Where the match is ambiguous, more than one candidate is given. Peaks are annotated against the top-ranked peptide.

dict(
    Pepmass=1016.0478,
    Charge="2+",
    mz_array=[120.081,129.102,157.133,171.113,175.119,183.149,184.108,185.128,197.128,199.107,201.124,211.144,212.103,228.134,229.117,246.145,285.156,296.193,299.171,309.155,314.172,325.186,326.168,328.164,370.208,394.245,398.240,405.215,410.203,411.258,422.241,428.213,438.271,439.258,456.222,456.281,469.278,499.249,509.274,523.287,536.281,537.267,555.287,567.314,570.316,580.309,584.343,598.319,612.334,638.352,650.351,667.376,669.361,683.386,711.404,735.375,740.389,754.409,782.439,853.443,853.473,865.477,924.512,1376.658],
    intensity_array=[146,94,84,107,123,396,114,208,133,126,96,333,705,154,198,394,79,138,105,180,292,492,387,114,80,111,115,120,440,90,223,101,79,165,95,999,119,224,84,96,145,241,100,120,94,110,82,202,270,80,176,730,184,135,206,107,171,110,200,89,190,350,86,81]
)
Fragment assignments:
mz,ion
246.145,y2
456.281,y4
667.376,y6
865.477,y8
185.128,b2
314.172,b3
612.334,b7
711.404,b8
782.439,b9
853.473,b10
924.512,b11
228.134,y2-H2O
229.117,y2-NH3
438.271,y4-H2O
439.258,y4-NH3
650.351,y6-NH3
523.287,b6-H2O
157.133,a2
584.343,a7
285.156,internal GGAV
299.171,internal LGGA
309.155,internal PNP
325.186,internal NPL
410.203,internal PTPN
422.241,internal PNPL
536.281,internal PNPLN
Leading candidate: LAELGGAVAAAGGQPTPNPLNL (very high)
Monoisotopic mass: 2030.0797 Da | Mass error: +0.7 ppm | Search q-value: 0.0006 | Neutral mass: 2030.081 Da | Stretches of unproven order: L1-A2, L4-A7, G12-Q14, P15-T16, P17-N18, P19-L20, N21-L22

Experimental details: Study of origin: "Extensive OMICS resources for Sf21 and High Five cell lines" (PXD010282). Organisms in this study: Spodoptera frugiperda and Trichoplusia ni. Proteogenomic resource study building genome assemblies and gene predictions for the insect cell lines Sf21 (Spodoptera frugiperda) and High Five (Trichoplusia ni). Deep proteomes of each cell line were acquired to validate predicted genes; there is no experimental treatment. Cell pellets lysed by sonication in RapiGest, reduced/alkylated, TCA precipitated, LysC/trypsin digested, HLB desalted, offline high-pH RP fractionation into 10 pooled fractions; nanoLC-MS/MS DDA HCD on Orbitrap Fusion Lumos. Recorded for this sample: strain: Sf21; material: cells; extract: tryptic peptides, high pH reversed-phase prefractionated; method: MaxQuant Andromeda peak list, HCD FTMS. Cleaved with trypsin. Note that fragments of known charge are reported as if singly charged.